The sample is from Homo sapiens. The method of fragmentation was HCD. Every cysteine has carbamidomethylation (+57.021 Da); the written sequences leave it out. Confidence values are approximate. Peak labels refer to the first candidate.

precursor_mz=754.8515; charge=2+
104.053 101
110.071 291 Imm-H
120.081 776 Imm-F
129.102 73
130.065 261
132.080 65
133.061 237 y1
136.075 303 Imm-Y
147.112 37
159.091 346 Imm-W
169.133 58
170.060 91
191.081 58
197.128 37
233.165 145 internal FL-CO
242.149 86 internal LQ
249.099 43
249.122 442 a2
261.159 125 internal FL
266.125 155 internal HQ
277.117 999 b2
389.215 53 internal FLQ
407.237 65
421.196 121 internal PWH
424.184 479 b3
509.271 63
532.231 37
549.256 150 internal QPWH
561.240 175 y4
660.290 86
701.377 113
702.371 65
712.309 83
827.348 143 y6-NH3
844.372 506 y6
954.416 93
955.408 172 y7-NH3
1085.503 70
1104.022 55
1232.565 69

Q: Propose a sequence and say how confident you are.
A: FEFLQPWHQYN
Estimated confidence: confident
Not ruled out: none

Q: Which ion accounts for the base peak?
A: m/z 277.117 represents b2, namely the first 2 residues (FE), charge 1+.

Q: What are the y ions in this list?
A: y1, y4 and y6.

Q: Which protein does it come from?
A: Splicing factor, suppressor of white-apricot homolog (SFSWAP, Q12872), residues 486 to 496.